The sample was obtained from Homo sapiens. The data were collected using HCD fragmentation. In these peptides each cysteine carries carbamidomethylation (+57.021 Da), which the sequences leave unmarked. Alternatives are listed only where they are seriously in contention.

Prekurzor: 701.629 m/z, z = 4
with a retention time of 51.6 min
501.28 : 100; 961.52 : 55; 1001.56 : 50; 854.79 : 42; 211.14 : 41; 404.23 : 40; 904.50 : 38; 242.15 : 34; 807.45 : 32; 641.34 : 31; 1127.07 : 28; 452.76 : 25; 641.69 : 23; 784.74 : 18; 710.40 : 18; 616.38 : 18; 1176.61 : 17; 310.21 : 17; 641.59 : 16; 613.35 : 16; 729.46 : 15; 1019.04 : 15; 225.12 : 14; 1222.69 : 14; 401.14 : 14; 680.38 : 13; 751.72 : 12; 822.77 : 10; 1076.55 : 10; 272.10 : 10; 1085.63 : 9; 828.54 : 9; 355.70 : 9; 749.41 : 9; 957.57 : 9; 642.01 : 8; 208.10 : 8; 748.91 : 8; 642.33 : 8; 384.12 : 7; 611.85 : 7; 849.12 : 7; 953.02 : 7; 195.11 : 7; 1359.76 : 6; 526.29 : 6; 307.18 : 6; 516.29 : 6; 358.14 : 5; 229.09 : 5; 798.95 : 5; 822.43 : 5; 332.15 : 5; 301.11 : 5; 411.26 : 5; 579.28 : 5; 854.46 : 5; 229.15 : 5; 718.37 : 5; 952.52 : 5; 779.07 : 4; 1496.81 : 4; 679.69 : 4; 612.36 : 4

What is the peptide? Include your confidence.
LQPLVTDDPTQVHHHQEVILVQTR - firm, 99%

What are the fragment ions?
* 961.52 = y16^2
* 854.79 = y22^3
* 211.14 = internal PL
* 404.23 = y3
* 242.15 = b2
* 641.34 = y22^4
* 1127.07 = y19^2
* 784.74 = y20^3
* 616.38 = y5
* 1176.61 = y20^2
* 310.21 = internal PLV
* 641.59 = y22^4 isotope
* 729.46 = y6
* 1019.04 = y17^2
* 225.12 = b2-17
* 1222.69 = y10
* 680.38 = y11^2
* 751.72 = y19^3
* 822.77 = y21^3 isotope
* 1076.55 = y18^2
* 1085.63 = y9
* 828.54 = y7
* 749.41 = b7-18
* 957.57 = y8
* 748.91 = y12^2
* 611.85 = y10^2
* 953.02 = y16-17^2
* 1359.76 = y11
* 526.29 = internal PLVTD
* 822.43 = y21^3
* 411.26 = internal PLVT
* 952.52 = y16-18^2
* 1496.81 = y12
* 679.69 = y17^3